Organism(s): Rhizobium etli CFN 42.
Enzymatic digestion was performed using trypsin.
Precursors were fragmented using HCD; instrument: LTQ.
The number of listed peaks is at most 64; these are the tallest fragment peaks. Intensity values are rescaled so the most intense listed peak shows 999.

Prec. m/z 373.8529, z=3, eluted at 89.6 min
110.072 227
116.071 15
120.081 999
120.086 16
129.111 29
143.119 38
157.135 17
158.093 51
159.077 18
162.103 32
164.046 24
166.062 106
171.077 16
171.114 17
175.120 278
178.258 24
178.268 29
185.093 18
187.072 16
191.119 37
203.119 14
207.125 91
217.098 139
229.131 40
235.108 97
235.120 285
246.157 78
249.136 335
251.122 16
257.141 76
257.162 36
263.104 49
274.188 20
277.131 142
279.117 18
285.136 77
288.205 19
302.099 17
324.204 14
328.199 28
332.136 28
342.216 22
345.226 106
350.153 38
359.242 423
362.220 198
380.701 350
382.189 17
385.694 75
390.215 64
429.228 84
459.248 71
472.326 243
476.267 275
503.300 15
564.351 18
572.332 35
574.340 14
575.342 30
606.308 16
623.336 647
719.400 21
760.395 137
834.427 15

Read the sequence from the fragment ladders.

Neutral precursor mass: 1118.537 Da, from m/z 373.8529 at charge 3+.

y fragments, read from the C-terminus, starting with one water and one proton (19.018):
y1 175.120: +156.102 = R
y2 274.188: +99.068 = V
y3 345.226: +71.038 = A
y4 476.267: +131.041 = M
y5 623.336: +147.069 = F
y6 760.395: +137.059 = H
From the final y ion to the full peptide (MH+): 359.15 = a gap of unknown composition

These singly charged ions give only part of the sequence: [359.15 Da]HFMAVR.

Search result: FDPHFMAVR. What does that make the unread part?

359.15 = FDP (calculated 359.148)
The whole peptide comes to 1118.533 Da, against 1118.537 measured.

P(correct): 0.99
Peak annotations: H immonium (110.072); F immonium (120.081); internal AV-CO (143.119); y1-NH3 (158.093); internal AV (171.114); y1 (175.120); internal PH-CO (207.125); a2 (235.108); internal PH (235.120); internal FM-CO (251.122); internal HF-CO (257.141); y2-NH3 (257.162); b2 (263.104); y2 (274.188); internal FM (279.117); internal HF (285.136); y3-NH3 (328.199); y3 (345.226); internal FMA (350.153); y6++ (380.701); internal PHF (382.189); y7++ (429.228); y4 (476.267); y5-NH3 (606.308); y5 (623.336); y6 (760.395)